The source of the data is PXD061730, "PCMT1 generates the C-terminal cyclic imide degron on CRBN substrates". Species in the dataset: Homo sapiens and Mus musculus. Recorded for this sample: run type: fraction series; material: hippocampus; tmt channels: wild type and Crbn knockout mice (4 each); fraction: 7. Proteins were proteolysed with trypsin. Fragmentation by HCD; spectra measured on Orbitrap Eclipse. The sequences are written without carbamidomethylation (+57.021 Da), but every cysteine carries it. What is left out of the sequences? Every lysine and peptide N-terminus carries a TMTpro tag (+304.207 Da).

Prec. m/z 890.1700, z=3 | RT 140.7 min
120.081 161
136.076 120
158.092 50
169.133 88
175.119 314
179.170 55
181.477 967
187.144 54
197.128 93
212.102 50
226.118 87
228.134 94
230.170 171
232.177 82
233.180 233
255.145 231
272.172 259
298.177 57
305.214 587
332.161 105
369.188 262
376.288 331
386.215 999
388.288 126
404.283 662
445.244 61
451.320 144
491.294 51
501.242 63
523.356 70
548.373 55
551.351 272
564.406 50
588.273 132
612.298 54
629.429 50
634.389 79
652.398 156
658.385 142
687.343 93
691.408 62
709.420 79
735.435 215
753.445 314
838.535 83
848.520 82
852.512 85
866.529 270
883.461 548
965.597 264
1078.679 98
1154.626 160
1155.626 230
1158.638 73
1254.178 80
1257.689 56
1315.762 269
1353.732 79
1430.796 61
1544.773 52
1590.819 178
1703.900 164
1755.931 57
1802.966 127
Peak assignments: 120.08 is imm. F; 158.09 is y(1)-17; 169.13 is int PV-28; 175.12 is y(1); 197.13 is int PV; 212.10 is int NP; 255.15 is y(2)-17; 272.17 is y(2); 305.21 is intact tag; 369.19 is y(3)-17; 376.29 is a(1); 386.22 is y(3); 404.28 is b(1); 501.24 is y(4); 523.36 is a(2); 551.35 is b(2); 588.27 is y(5); 612.30 is int PVVSDN; 629.43 is int KPV; 634.39 is b(3)-18; 652.40 is b(3); 658.39 is y(9)^2; 687.34 is y(6); 735.44 is b(4)-18; 753.45 is b(4); 838.54 is a(5); 848.52 is b(5)-18; 866.53 is b(5); 883.46 is y(8); 965.60 is b(6); 1078.68 is b(7); 1315.76 is y(9); 1353.73 is b(9); 1430.80 is y(10); 1590.82 is y(11); 1703.90 is y(12); 1802.97 is y(13)
Top hit: VFTTLVLCDKPVVSDNPR (0.99)
Precursor error: -1.2 ppm
Bonds covered: 16 of 17
Measured neutral mass: 2667.488 Da